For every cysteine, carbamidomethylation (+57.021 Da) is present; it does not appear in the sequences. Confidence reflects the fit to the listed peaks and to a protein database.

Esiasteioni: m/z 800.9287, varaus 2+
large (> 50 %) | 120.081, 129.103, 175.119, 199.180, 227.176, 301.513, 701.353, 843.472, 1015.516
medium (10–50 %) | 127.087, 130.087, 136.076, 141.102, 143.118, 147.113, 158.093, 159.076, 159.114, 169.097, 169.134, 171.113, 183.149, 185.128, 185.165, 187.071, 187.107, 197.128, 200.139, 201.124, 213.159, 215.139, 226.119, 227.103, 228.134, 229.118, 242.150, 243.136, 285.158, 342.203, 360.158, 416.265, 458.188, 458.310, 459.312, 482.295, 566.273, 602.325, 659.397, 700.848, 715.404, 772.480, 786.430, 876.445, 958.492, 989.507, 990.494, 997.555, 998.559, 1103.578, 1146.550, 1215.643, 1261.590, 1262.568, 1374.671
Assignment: LLLDMGN[Deamidated]GALGELQR (0.90)
Formula: C68H117N19O23S
Theoretical neutral mass: 1599.8290 Da
Precursor error: +8.6 ppm
Intensity explained: 37%
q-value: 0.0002
Protein's organism: Streptomyces peucetius
Measured neutral mass: 1599.843 Da
Ions assigned: y1-NH3 = 158.093; y1 = 175.119; a2 = 199.180; b2 = 227.176; int(GAL) = 242.150; int(LLD) = 342.203; int(LDM) = 360.158; y3 = 416.265; y5 = 602.325; y6 = 715.404; y8 = 843.472; y9 = 958.492; y10 = 1015.516; y11 = 1146.550; y12 = 1261.590; y13 = 1374.671

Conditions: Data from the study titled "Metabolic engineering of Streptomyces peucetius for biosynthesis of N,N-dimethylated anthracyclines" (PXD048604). Taxonomy: Streptomyces peucetius subsp. caesius. Proteolysis: trypsin. Mass spectrometer: Q Exactive HF. Fragmentation method: HCD.